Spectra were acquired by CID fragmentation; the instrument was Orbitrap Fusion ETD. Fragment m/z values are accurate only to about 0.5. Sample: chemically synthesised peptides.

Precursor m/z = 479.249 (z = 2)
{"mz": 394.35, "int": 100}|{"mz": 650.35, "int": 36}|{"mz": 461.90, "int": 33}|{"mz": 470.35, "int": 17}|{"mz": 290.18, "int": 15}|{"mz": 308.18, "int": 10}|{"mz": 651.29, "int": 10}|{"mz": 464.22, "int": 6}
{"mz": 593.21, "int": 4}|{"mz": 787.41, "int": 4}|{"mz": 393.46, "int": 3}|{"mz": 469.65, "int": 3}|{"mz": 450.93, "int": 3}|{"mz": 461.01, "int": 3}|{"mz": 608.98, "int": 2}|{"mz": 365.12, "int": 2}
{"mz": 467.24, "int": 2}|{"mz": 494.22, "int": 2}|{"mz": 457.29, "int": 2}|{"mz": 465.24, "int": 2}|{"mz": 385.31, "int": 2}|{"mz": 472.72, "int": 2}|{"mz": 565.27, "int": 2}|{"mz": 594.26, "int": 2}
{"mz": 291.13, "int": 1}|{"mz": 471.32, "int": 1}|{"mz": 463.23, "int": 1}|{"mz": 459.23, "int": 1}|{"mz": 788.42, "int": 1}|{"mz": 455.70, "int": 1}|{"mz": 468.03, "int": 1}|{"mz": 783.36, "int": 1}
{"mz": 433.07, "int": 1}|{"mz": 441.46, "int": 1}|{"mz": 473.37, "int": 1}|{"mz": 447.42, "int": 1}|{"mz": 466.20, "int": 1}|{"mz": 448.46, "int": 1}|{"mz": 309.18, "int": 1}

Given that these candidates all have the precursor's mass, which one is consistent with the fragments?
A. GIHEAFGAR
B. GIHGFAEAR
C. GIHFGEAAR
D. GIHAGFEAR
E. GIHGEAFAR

E, which is GIHGEAFAR.

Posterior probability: 99%
Explained peaks:
m/z 290.18: b3-18
m/z 308.18: b3
m/z 365.12: b4
m/z 394.35: y7(2+)
m/z 450.93: y8(2+)
m/z 464.22: y4
m/z 465.24: y4 iso1
m/z 470.35: parent-18(2+)
m/z 494.22: b5
m/z 593.21: y5
m/z 594.26: y5 iso1
m/z 650.35: y6
m/z 651.29: y6 iso1
m/z 787.41: y7
m/z 788.42: y7 iso1